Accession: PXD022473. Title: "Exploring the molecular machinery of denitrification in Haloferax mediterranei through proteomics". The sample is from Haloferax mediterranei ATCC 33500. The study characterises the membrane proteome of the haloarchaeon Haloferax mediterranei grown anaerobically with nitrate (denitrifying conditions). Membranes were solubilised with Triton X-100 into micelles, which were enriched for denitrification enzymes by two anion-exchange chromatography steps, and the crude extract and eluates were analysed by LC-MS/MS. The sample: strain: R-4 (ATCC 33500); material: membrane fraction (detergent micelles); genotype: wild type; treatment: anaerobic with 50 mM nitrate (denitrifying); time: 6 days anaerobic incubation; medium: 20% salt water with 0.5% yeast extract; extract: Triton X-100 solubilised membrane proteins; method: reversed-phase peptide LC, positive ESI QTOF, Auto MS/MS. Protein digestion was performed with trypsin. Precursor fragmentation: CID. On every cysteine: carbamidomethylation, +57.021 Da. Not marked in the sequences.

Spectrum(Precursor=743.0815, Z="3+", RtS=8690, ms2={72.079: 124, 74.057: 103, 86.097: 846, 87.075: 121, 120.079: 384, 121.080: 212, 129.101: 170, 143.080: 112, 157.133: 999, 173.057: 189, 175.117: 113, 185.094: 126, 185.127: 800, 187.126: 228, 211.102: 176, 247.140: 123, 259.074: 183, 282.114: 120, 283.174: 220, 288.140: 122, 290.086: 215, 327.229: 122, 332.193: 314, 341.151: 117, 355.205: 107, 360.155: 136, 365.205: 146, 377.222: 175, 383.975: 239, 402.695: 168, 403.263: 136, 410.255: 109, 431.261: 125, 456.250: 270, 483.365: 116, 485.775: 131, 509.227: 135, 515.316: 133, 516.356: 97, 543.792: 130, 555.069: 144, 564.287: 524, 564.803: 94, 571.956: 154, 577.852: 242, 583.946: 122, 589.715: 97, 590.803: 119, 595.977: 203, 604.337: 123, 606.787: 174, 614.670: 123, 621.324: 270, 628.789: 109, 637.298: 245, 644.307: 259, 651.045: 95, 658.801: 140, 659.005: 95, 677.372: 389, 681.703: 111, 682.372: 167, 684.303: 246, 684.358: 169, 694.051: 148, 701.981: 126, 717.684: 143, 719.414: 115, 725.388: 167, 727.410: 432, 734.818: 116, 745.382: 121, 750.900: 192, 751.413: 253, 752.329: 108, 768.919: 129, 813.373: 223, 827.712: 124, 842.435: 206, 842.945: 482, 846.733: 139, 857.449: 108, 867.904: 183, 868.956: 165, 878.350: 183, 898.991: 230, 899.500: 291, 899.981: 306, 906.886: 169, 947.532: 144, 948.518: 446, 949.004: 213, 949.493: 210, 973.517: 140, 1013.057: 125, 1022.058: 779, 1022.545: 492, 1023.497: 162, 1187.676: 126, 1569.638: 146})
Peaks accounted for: {"imm V": 72.08, "imm L/I": 86.10, "imm F": 120.08, "a_2": 157.13, "y_1": 175.12, "b_2": 185.13, "b_3": 332.19, "y_6-H2O²⁺": 355.21, "FPD internal": 360.16, "b_4": 431.26, "y_8-NH3²⁺": 485.78, "y_17³⁺": 681.70, "y_6": 727.41, "y_13²⁺": 768.92, "y_14²⁺": 842.44, "y_7-NH3": 857.45, "y_15²⁺": 898.99, "y_15²⁺ M+1": 899.50, "y_16²⁺": 948.52, "y_17-H2O²⁺": 1013.06, "y_17²⁺": 1022.06}
Call: ALFVLFGLVELLFPDQLVR plus a calcium ion in place of two protons (+37.947 Da), site not determined (40%)
Precursor neutral mass: 2226.223 Da